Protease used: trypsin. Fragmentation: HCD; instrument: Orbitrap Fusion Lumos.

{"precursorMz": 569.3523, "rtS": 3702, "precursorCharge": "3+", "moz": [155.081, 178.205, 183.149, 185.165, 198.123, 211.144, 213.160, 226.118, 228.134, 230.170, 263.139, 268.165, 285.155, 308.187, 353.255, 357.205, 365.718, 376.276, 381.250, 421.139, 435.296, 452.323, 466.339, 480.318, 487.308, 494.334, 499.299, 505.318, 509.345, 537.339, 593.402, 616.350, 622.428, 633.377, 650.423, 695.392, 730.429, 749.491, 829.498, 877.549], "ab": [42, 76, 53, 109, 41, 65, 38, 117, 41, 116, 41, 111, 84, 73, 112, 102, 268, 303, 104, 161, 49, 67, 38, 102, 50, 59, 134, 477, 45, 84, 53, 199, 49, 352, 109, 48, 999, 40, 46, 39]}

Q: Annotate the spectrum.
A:
internal GP	155.081
internal PL-CO	183.149
a2	185.165
internal PQ-CO	198.123
internal PL	211.144
b2	213.160
internal PQ	226.118
internal VQ	228.134
intact tag	230.170
internal LGP	268.165
internal GVQ	285.155
y3-H2O^2+	308.187
y4-NH3^2+	357.205
y4^2+	365.718
y1	376.276
internal LGPL	381.250
a5	452.323
b5	480.318
y2-H2O	487.308
y2	505.318
b6	593.402
y3-NH3	616.350
a7	622.428
y3	633.377
b7	650.423
y4	730.429
b8	749.491
y5	829.498
b9	877.549

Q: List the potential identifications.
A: VLGPLIGVQVPQEK[TMT6plex]
Estimated confidence: 0.99

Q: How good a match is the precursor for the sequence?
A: By calculation the m/z is 569.3520, which means an error of +0.6 ppm.

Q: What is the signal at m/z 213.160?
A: That peak, m/z 213.160, is b2: the first 2 residues (VL), charge 1+.

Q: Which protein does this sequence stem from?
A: Glutathione S-transferase theta-2 (Gstt2, Q61133), residues 118 to 131.